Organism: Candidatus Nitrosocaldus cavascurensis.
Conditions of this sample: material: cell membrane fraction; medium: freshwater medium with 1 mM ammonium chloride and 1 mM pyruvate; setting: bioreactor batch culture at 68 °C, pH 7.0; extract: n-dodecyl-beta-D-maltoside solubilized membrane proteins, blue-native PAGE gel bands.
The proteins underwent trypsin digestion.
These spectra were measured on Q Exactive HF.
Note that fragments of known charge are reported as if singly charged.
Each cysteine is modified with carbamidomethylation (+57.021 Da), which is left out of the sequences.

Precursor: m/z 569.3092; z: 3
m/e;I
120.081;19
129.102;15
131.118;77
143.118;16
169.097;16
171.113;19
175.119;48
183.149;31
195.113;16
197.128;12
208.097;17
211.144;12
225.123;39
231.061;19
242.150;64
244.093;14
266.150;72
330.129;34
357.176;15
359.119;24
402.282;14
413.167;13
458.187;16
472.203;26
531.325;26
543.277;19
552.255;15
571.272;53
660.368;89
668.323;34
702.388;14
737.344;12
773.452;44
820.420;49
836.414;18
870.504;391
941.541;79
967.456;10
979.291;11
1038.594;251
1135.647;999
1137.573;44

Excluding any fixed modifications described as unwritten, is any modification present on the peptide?
Negative.

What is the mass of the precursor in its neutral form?
The expression (m/z − 1.00728) × 3 evaluates to 1704.906 Da.

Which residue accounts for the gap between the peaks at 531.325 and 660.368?
Subtraction gives 129.043, which matches the residue mass of glutamate (E) (129.043).

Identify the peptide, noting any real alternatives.
* LQDDVPPAPIEEVKR, 99%

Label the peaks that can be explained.
175.119 = y1+, 402.282 = y3+, 531.325 = y4+, 660.368 = y5+, 773.452 = y6+, 870.504 = y7+, 941.541 = y8+, 1038.594 = y9+, 1135.647 = y10+, 242.150 = b2+, 357.176 = b3+, 472.203 = b4+, 571.272 = b5+, 668.323 = b6+, 836.414 = b8+, 225.123 = b2-NH3+, 543.277 = a5+, 169.097 = internal PA, 183.149 = internal PI-CO, 195.113 = internal PP, 197.128 = internal VP, 211.144 = internal PI, 231.061 = internal DD, 244.093 = internal QD, 266.150 = internal PPA, 330.129 = internal DDV, 359.119 = internal QDD, 458.187 = internal QDDV

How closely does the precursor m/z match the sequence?
Against the calculated m/z of 569.3088, the error is +0.7 ppm.

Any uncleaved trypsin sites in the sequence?
1: after K14.

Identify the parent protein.
ABC-1 domain-containing protein (NCAV_0011, A0A2K5ANJ2), residues 98 to 112.